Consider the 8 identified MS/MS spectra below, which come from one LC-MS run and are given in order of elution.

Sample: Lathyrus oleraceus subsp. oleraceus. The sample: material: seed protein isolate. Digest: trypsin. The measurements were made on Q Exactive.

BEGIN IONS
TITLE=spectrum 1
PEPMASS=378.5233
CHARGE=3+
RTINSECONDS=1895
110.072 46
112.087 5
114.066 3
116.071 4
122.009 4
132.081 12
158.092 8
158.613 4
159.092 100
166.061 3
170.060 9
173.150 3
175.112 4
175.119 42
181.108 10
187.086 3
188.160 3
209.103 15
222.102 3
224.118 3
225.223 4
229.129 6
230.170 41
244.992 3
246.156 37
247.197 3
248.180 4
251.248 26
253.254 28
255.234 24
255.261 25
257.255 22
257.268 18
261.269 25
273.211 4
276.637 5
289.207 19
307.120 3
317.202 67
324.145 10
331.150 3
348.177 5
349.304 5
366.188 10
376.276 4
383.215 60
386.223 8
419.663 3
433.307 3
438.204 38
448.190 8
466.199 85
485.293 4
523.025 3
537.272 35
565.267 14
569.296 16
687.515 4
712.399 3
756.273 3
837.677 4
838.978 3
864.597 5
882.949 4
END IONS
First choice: [+229.1629]-SC[+45.9877]VWHAR
Conf.: 90%
Organism: Pisum sativum
Precursor neutral mass: 1132.548 Da
Ion assignments:
- 175.119: y1
- 246.156: y2
- 383.215: y3
- 569.296: y4
- 317.202: b1
- 466.199: b2
- 565.267: b3
- 158.092: y1-17
- 229.129: y2-17
- 366.188: y3-17
- 276.637: y4-17^2+
- 448.190: b2-18
- 289.207: a1
- 438.204: a2
- 537.272: a3
- 181.108: HA-28 internal
- 209.103: HA internal
- 324.145: WH internal
- 110.072: imm. H
- 112.087: imm. R-17
- 159.092: imm. W
- 230.170: whole tag

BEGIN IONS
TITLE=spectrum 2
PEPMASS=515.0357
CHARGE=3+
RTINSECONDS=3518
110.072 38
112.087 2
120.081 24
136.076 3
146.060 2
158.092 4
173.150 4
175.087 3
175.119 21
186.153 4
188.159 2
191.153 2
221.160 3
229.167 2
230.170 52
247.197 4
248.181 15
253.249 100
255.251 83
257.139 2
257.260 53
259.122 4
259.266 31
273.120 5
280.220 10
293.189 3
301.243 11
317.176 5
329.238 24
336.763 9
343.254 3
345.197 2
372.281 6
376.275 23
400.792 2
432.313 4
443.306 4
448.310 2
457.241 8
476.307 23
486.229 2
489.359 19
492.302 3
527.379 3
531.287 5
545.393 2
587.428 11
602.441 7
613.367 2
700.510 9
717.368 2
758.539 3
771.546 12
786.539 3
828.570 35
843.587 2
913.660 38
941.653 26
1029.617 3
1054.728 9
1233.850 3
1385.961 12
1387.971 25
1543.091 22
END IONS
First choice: (tmt)-K(tmt)LAGLILK(tmt)
Conf.: 99%
Error: +0.7 ppm
Precursor neutral mass: 1542.085 Da
Ion assignments:
- 376.275: y1
- 489.359: y2
- 602.441: y3
- 843.587: y6
- 587.428: b1
- 700.510: b2
- 771.546: b3
- 828.570: b4
- 941.653: b5
- 1054.728: b6
- 913.660: a5
- 1543.091: prec
- 230.170: whole tag

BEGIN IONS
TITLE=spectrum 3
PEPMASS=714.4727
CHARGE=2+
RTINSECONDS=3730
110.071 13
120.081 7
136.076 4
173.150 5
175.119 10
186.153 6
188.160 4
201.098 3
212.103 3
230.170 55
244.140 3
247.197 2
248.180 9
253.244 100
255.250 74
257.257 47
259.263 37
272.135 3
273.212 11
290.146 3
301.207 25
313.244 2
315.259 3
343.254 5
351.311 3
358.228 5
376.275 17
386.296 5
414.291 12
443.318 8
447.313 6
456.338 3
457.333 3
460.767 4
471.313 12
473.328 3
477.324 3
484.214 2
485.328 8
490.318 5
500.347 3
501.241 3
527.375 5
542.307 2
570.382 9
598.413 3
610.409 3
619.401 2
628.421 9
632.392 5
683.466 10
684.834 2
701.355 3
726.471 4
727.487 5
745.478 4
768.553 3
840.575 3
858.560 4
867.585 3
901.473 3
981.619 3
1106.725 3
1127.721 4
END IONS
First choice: (tmt)-AGLVLLANAK(tmt)
Conf.: 99%
Error: +2.2 ppm
Organism: Pisum sativum
Precursor neutral mass: 1426.931 Da
Ion assignments:
- 376.275: y1
- 447.313: y2
- 632.392: y4
- 745.478: y5
- 858.560: y6
- 301.207: b1
- 358.228: b2
- 471.313: b3
- 570.382: b4
- 683.466: b5
- 867.585: b7
- 273.212: a1
- 443.318: a3
- 230.170: whole tag
Probably mixed in: (tmt)-AILTVLSPNDR [z=2] - y1 175.119, y2 290.146, b2 414.291, y4 501.241, b3 527.375, b4 628.421, y6 701.355, b5 727.487, b6 840.575, y8 901.473

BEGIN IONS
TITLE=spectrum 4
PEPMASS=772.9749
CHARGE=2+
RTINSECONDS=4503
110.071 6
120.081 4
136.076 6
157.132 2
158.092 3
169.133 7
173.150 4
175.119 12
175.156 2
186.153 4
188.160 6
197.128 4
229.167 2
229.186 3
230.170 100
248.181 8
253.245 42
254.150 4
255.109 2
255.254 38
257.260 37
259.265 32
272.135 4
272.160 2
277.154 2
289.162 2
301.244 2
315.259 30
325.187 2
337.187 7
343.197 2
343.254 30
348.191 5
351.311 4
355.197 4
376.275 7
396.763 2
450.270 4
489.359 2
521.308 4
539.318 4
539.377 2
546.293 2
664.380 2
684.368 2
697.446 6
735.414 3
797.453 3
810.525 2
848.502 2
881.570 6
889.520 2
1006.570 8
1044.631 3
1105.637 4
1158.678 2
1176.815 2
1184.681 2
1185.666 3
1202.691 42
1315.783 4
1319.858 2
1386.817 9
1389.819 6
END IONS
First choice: (tmt)-LPVGTIAYLVNR
Conf.: 99%
Error: +4.1 ppm
Organism: Pisum sativum
Precursor neutral mass: 1543.935 Da
Ion assignments:
- 175.119: y1
- 289.162: y2
- 664.380: y5
- 735.414: y6
- 848.502: y7
- 1006.570: y9
- 1105.637: y10
- 1202.691: y11
- 343.254: b1
- 539.377: b3
- 697.446: b5
- 810.525: b6
- 881.570: b7
- 1044.631: b8
- 158.092: y1-17
- 272.135: y2-17
- 1184.681: y11-18
- 1185.666: y11-17
- 315.259: a1
- 254.150: PVG internal
- 272.160: GTI internal
- 343.197: GTIA internal
- 348.191: IAY internal
- 355.197: PVGT internal
- 539.318: PVGTIA internal
- 136.076: imm. Y
- 230.170: whole tag

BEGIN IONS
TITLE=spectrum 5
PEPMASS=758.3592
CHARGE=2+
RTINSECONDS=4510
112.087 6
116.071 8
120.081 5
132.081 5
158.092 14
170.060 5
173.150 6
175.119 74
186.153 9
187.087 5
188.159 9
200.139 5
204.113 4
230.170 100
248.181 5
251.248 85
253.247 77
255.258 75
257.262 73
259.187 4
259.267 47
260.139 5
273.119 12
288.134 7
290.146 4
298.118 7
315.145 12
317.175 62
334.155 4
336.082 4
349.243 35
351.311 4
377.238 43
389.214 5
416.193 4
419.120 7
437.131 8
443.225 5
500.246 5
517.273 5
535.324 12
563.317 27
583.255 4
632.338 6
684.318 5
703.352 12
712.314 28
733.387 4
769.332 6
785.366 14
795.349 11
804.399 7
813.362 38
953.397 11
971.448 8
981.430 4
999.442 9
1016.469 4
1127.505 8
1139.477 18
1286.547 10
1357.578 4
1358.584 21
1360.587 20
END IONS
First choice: [+229.1629]-FWC[+45.9877]TWQVDR
Conf.: 90%
Organism: Pisum sativum
Precursor neutral mass: 1514.704 Da
Ion assignments:
- 175.119: y1
- 290.146: y2
- 389.214: y3
- 517.273: y4
- 703.352: y5
- 804.399: y6
- 953.397: y7
- 1139.477: y8
- 377.238: b1
- 563.317: b2
- 712.314: b3
- 813.362: b4
- 999.442: b5
- 1127.505: b6
- 158.092: y1-17
- 273.119: y2-17
- 500.246: y4-17
- 795.349: b4-18
- 981.430: b5-18
- 349.243: a1
- 535.324: a2
- 684.318: a3
- 785.366: a4
- 971.448: a5
- 416.193: TWQ internal
- 419.120: WC[+45.9877]T-18 internal
- 437.131: WC[+45.9877]T internal
- 112.087: imm. R-17
- 120.081: imm. F
- 230.170: whole tag

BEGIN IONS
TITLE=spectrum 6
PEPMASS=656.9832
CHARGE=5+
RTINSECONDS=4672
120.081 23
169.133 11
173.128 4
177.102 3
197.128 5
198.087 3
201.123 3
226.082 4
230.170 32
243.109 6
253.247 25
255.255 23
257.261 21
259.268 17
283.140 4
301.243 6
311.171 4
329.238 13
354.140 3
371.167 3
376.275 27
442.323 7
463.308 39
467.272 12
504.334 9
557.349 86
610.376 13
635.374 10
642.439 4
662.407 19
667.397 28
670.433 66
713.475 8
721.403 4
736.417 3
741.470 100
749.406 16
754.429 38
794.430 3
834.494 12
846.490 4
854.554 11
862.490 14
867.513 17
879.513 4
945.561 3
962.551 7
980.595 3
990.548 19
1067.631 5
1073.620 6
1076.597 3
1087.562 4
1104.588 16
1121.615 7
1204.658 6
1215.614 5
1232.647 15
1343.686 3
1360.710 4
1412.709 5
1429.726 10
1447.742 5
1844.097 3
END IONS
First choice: (tmt)-VLDLAIPVNRPGQIQNQQSILSGFSK(tmt)
Conf.: 99%
Error: +2.7 ppm
Organism: Pisum sativum
Precursor neutral mass: 3279.880 Da
Ion assignments:
- 376.275: y1
- 463.308: y2
- 610.376: y3
- 667.397: y4
- 754.429: y5
- 867.513: y6
- 980.595: y7
- 1067.631: y8
- 329.238: b1
- 442.323: b2
- 557.349: b3
- 670.433: b4
- 741.470: b5
- 854.554: b6
- 1844.097: b15
- 736.417: y5-18
- 301.243: a1
- 642.439: a4
- 713.475: a5
- 169.133: PV-28 internal
- 173.128: SI-28 internal
- 197.128: PV internal
- 201.123: SI internal
- 243.109: QN internal
- 283.140: PGQ internal
- 311.171: PVN internal
- 371.167: QNQ internal
- 467.272: PVNR internal
- 120.081: imm. F
- 230.170: whole tag

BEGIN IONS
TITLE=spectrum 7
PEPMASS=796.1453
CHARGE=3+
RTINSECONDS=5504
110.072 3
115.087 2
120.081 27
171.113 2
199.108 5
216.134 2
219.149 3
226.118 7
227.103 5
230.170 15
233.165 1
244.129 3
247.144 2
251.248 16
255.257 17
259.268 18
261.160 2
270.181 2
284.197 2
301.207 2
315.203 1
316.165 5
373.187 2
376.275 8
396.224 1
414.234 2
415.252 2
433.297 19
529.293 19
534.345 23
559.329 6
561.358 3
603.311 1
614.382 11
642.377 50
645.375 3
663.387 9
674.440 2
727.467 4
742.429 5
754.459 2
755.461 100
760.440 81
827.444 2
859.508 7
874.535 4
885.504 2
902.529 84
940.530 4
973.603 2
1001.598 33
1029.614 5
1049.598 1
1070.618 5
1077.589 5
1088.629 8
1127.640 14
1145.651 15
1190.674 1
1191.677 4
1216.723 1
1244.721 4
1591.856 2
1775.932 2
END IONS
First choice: (tmt)-ANNLLFVSGVLGLVPETGK(tmt)
Conf.: 99%
Error: +4.3 ppm
Organism: Pisum sativum
Precursor neutral mass: 2385.414 Da
Ion assignments:
- 376.275: y1
- 433.297: y2
- 534.345: y3
- 663.387: y4
- 760.440: y5
- 859.508: y6
- 1029.614: y8
- 301.207: b1
- 415.252: b2
- 529.293: b3
- 642.377: b4
- 755.461: b5
- 902.529: b6
- 1001.598: b7
- 1088.629: b8
- 1145.651: b9
- 1244.721: b10
- 645.375: y4-18
- 742.429: y5-18
- 885.504: b6-17
- 1070.618: b8-18
- 1127.640: b9-18
- 614.382: a4
- 727.467: a5
- 874.535: a6
- 973.603: a7
- 1216.723: a10
- 171.113: LG internal
- 199.108: PE-28 internal
- 219.149: FV-28 internal
- 226.118: VSG-18 internal
- 227.103: PE internal
- 233.165: LF-28 internal
- 244.129: VSG internal
- 247.144: FV internal
- 261.160: LF internal
- 270.181: GVL internal
- 284.197: LGL internal
- 120.081: imm. F
- 230.170: whole tag
Probably mixed in: (tmt)-TIDPNGLHLPSFSPSPQLIFIIQGK(tmt) [z=4] - b3 559.329, y3 561.358, y4 674.440, b6 827.444, b7 940.530, b8 1077.589, b9 1190.674

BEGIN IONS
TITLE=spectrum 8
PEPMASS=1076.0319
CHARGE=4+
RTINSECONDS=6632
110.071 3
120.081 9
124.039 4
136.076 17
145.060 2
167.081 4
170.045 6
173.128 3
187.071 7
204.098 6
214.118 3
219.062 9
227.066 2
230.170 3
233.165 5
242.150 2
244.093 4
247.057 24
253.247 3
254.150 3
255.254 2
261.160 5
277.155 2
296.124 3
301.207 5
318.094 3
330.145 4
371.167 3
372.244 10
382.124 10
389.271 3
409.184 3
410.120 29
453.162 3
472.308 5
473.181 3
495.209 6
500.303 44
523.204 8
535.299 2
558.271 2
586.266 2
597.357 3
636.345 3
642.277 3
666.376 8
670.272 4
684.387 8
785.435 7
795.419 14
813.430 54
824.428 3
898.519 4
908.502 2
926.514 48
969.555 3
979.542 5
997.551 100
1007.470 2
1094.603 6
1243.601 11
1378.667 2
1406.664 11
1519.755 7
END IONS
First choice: [+229.1629]-AAQPSEIAPC[+45.9877]YLFLASLQDSSYFTGQVLHPNGGM[+15.9949]IVNA
Conf.: 90%
Organism: Pisum sativum
Precursor neutral mass: 4300.098 Da
Ion assignments:
- 204.098: y2
- 301.207: b1
- 372.244: b2
- 500.303: b3
- 597.357: b4
- 684.387: b5
- 813.430: b6
- 926.514: b7
- 997.551: b8
- 1094.603: b9
- 1243.601: b10
- 1406.664: b11
- 1519.755: b12
- 187.071: y2-17
- 824.428: y9-64
- 666.376: b5-18
- 795.419: b6-18
- 908.502: b7-18
- 979.542: b8-18
- 472.308: a3
- 785.435: a6
- 898.519: a7
- 969.555: a8
- 1378.667: a11
- 214.118: VN internal
- 219.062: PC[+45.9877]-28 internal
- 233.165: LF-28 internal
- 242.150: LQ internal
- 244.093: QD internal
- 247.057: PC[+45.9877] internal
- 261.160: LF internal
- 277.155: YL internal
- 318.094: APC[+45.9877] internal
- 410.120: PC[+45.9877]Y internal
- 453.162: DSSY internal
- 473.181: PNGGM[+15.9949] internal
- 523.204: PC[+45.9877]YL internal
- 586.266: PNGGM[+15.9949]I internal
- 670.272: PC[+45.9877]YLF internal
- 110.071: imm. H
- 120.081: imm. F
- 136.076: imm. Y
- 230.170: whole tag